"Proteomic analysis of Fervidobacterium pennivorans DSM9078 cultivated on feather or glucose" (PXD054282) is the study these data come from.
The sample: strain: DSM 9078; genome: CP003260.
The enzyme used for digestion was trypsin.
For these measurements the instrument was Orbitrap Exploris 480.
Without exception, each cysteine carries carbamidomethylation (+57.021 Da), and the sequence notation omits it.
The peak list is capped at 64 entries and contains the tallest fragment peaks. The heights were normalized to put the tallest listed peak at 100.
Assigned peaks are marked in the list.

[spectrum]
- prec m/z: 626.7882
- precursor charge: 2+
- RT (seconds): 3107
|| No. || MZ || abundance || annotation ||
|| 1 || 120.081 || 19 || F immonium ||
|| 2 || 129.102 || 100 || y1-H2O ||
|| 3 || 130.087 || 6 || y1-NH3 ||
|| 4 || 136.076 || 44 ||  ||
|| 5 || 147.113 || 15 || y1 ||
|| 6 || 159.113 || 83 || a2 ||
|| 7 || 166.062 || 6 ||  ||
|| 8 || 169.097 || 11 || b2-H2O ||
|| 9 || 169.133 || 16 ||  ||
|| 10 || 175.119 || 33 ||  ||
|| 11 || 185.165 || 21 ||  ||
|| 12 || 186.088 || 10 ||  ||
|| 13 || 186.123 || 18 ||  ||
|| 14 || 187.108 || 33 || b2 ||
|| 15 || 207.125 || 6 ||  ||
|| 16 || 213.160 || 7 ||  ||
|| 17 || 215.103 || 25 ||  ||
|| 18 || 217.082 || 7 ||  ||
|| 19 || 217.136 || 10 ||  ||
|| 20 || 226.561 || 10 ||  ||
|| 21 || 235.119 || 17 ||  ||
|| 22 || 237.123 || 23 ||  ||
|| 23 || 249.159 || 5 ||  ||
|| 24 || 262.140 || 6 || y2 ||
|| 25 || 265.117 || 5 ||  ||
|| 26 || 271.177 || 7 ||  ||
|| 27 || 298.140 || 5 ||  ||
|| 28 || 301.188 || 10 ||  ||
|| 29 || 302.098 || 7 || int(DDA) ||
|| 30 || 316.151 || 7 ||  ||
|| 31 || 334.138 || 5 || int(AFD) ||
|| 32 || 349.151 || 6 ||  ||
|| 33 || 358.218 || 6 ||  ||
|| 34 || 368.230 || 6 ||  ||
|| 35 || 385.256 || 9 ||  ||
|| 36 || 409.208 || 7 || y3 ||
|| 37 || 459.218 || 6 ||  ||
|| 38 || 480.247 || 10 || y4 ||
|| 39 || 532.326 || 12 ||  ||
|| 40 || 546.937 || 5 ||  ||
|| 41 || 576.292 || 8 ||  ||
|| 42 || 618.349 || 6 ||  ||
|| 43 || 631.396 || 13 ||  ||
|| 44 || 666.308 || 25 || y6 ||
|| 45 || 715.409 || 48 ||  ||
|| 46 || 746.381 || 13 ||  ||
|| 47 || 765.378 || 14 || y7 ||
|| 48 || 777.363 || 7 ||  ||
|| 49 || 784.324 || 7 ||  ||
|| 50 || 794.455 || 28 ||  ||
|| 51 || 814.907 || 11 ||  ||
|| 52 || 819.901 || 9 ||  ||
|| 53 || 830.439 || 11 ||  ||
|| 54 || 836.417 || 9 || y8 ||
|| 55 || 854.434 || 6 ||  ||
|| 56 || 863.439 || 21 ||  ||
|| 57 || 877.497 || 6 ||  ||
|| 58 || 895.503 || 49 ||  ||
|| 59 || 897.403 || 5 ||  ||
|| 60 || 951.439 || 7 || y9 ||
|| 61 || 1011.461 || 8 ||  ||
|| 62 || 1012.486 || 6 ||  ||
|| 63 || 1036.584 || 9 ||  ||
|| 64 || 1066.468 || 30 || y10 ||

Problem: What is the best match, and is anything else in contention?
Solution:
1. SVDDAVGEAFDK (firm, 99%)

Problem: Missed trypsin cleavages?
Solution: No site was missed.

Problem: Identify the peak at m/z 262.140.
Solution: The peak at m/z 262.140 comes from y2, that is, the last 2 residues (DK), charge 1+.

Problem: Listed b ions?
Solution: b2.

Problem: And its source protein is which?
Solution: tRNA N6-adenosine threonylcarbamoyltransferase (tsaD, H9UCB8), residues 156 to 167.